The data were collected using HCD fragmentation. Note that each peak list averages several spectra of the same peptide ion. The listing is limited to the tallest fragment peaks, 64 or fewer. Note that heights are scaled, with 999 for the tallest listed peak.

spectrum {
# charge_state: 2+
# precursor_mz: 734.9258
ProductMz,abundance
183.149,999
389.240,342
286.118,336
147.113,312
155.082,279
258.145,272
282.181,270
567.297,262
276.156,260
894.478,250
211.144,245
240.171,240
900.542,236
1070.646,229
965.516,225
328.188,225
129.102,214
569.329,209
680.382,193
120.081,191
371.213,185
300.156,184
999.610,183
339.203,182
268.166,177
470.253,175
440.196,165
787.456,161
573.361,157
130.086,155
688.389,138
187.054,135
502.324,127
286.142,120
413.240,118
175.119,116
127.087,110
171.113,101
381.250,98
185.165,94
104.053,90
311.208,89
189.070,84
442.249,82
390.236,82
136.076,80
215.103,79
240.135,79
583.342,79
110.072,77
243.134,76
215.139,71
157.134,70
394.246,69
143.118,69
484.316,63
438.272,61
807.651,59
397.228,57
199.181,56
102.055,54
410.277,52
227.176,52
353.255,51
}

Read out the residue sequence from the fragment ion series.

The precursor at m/z 734.9258, charge 2+, has a neutral mass of 1467.837 Da.

Reading the y ions from the C-terminus, with water plus a proton (19.018) as the start:
y1 147.113: +128.095 = K
y2 276.156: +129.043 = E
y3 389.240: +113.084 = L/I
y4 502.324: +113.084 = L/I
y5 573.361: +71.037 = A
y6 688.389: +115.028 = D
y7 787.456: +99.067 = V
y8 900.542: +113.086 = L/I
y9 999.610: +99.068 = V
y10 1070.646: +71.036 = A
From the final y ion to the full peptide (MH+): 398.20 = a stretch of undetermined residues

Partial sequence: <gap 398.20>AVLVDALLEK. L is written for L/I.

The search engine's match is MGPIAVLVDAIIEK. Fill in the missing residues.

The gap of 398.20 is MGPI, calculated 398.199.
The peptide's calculated mass is 1467.837 Da.

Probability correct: 0.99
Matched peaks: 102.055 immonium E, 104.053 immonium M, 129.102 y1-H2O, 130.086 y1-NH3, 147.113 y1, 189.070 b2, 258.145 y2-H2O, 268.166 internal GPI, 276.156 y2, 282.181 internal PIA, 286.142 internal VDA, 300.156 internal DAI, 328.188 internal LVD, 339.203 internal GPIA, 381.250 internal PIAV, 389.240 y3, 390.236 y3 M+1, 413.240 internal DAII, 484.316 y4-H2O, 502.324 y4, 573.361 y5, 688.389 y6, 787.456 y7, 900.542 y8, 999.610 y9, 1070.646 y10